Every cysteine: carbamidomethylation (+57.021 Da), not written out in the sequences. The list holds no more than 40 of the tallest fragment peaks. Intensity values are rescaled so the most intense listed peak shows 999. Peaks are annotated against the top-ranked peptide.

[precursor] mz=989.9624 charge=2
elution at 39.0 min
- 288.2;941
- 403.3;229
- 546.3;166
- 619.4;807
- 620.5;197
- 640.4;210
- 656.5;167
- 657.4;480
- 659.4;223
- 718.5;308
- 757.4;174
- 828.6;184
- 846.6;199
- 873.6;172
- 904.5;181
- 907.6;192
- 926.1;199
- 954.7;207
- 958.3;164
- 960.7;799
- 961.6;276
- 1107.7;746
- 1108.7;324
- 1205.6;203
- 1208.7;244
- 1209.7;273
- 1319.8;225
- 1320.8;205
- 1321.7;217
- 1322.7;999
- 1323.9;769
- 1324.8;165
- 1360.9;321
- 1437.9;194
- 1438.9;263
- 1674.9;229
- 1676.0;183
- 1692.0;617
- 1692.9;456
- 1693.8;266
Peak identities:
ion	m/z
y_2	288.2
y_3	403.3
y_5	619.4
y_6	718.5
y_7	846.6
y_8	960.7
y_9	1107.7
y_10	1208.7
y_11	1322.7
y_12	1437.9
y_16(2+)	926.1
b_6	657.4
b_15	1692.0
y_7-H2O	828.6
b_6-NH3	640.4
b_15-NH3	1674.9
y_5 13C	620.5
y_8 13C	961.6
y_9 13C	1108.7
y_11 13C	1323.9
b_15-NH3 13C	1676.0
b_15 13C	1692.9
Best hit: KANNNDNTFNQVSEDLR
Probability correct: 99%
Modified residues: none; Elemental formula: C80H127N27O32; Intensity explained: 72%; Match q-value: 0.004; Cleavage: one end was not made by the enzyme; Stretches of unproven order: A2-N5, S13-E14, L16-R17

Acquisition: Material from Ovis aries was analysed. Recorded for this sample: strain: Ile-de-France; material: granulosa cells from preovulatory follicles; fraction: gel band 2. The peptides come from proteins digested with trypsin. The spectra were recorded on LTQ Orbitrap Velos. Fragment tolerance: 0.5 m/z.